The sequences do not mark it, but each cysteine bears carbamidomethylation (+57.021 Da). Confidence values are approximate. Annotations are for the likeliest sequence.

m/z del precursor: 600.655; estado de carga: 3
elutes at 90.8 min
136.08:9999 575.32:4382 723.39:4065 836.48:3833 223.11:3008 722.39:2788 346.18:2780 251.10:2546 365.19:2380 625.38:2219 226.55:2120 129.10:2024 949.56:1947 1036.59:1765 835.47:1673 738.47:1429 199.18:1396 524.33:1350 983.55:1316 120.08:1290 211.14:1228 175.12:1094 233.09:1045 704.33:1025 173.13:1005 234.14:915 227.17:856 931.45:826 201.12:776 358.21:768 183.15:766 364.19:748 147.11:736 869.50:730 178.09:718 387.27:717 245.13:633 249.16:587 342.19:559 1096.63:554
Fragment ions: 175.12 -> y1, 387.27 -> y3, 524.33 -> y4, 625.38 -> y5, 738.47 -> y6, 869.50 -> y7, 983.55 -> y8, 1096.63 -> y9, 704.33 -> b6, 931.45 -> b8
First choice: KDSEMLLNMLTHLVR 99%
Modifications: none | Chemical formula: C77H134N22O23S2 | Calculated mass: 1798.9434 Da | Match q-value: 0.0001 | Source protein: histidine kinase (Ferpe_1328, H9UD12) | Protein positions: 216-230 | Taxon: Fervidobacterium pennivorans | Measured neutral mass: 1798.943 Da
Looks chimeric with: YSILFPIMSK [z=2] - 147.11 -> y1, 234.14 -> y2, 251.10 -> b2, 364.19 -> b3, 365.19 -> y3, 575.32 -> y5, 722.39 -> y6, 835.47 -> y7

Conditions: Species of origin: Fervidobacterium pennivorans DSM 9078. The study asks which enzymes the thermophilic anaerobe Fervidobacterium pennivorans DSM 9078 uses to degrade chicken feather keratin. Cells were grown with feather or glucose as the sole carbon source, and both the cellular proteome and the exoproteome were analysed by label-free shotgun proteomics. Sample conditions: strain: DSM 9078; genome: CP003260. Protein cleavage by trypsin. The instrument used was Orbitrap Exploris 480.